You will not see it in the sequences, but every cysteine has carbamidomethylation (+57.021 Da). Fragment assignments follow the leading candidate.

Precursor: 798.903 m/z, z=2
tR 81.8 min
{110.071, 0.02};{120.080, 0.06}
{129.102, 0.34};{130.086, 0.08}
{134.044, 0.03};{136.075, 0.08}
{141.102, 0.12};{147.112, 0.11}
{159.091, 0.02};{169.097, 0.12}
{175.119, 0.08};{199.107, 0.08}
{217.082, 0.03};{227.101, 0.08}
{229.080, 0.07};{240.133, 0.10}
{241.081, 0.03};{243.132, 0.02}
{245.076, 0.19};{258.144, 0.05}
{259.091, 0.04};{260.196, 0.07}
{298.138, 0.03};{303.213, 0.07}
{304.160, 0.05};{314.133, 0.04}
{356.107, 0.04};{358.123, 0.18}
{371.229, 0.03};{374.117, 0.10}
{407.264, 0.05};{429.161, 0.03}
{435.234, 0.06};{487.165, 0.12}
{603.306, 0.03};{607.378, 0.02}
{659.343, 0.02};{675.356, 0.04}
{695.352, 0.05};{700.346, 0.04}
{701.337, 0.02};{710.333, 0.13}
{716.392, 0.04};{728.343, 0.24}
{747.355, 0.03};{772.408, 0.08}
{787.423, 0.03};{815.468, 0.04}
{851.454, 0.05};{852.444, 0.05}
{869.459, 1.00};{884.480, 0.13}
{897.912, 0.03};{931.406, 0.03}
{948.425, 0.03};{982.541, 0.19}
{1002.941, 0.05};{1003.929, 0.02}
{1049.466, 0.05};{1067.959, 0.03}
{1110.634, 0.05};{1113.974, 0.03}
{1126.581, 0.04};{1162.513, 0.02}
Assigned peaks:
175.12: y1
303.21: y2
675.36: y5
772.41: y6
869.46: y7
435.23: y7++
982.54: y8
1110.63: y9
229.08: b2
358.12: b3
487.17: b4
728.34: b6
851.45: y7-H2O
710.33: b6-H2O
700.35: a6
217.08: internal DE-CO
240.13: internal EK-H2O
241.08: internal EE-H2O
245.08: internal DE
258.14: internal EK
259.09: internal EE
356.11: internal DEE-H2O
371.23: internal EKL
374.12: internal DEE
695.35: internal PPGWEK
159.09: immonium W
Candidates, best first:
- [Acetyl]-ADEEKLPPGWEKR | confident
Modifications: acetylation on the N-terminus; Theoretical neutral mass: 1595.7944 Da; Explained intensity: 59%; Observed mass: 1595.791 Da

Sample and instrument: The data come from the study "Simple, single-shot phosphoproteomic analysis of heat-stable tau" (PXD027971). The study covers Macaca mulatta and Rattus norvegicus. Recorded for this sample: material: dorsolateral prefrontal cortex; time: 28.6 years of age; age group: aged; extract: heat-stable fraction, total lysate (unenriched). Enzymatic digestion was performed using trypsin. Acquired on Q Exactive.